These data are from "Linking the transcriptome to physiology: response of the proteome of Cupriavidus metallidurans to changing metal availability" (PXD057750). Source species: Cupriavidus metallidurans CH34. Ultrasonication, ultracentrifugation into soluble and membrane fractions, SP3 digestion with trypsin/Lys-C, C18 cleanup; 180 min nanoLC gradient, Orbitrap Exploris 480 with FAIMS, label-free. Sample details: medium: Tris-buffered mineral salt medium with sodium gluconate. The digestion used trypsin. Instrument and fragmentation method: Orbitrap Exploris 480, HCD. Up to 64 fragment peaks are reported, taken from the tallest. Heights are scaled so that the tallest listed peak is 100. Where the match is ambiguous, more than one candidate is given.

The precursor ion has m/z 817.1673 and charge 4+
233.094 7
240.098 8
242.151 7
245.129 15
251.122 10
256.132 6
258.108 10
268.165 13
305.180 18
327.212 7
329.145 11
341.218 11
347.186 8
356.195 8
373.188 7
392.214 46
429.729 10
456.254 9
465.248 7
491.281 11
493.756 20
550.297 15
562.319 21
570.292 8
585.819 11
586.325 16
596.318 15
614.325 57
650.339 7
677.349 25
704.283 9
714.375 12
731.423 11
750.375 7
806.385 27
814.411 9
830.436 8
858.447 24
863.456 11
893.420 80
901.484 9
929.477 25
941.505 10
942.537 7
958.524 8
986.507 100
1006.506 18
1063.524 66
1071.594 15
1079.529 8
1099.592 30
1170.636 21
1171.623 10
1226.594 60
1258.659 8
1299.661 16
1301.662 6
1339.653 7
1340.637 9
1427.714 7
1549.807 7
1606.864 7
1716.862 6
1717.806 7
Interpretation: RAVEGTPFAGLAEQMTGPLIYGISEDAVSSAK, 99%
Modifications: none | Chemical formula: C143H229N37O48S | Precursor mass error: +2.0 ppm | Cleavages seen: 24 of 31 | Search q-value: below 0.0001 | Measured neutral mass: 3264.640 Da | Order taken from the database: R1-V3, G5-T6, M15-T16, P18-L19, S30-K32
Peak identities:
233.094,internal-MT
240.098,internal-EQ-H2O
242.151,internal-AGL
245.129,internal-PF
256.132,internal-GTP
258.108,internal-EQ
268.165,internal-GPL
305.180,y3
327.212,b3
329.145,internal-AEQ
347.186,b7-H2O 2+
356.195,b7 2+
373.188,internal-PFAG
392.214,y4
429.729,b8 2+
456.254,b4
465.248,b9 2+
491.281,y5
493.756,b10 2+
550.297,b11 2+
562.319,y6
585.819,b12 2+
596.318,b6-H2O
614.325,b6
650.339,b13 2+
677.349,y7
714.375,b14 2+
806.385,y8
858.447,b8
893.420,y9
901.484,a9
929.477,b9
986.507,b10
1006.506,y10
1063.524,y11
1071.594,a11
1099.592,b11
1170.636,b12
1226.594,y12
1299.661,b13
1339.653,y13
1427.714,b14
1549.807,y15
1606.864,y16
1716.862,b17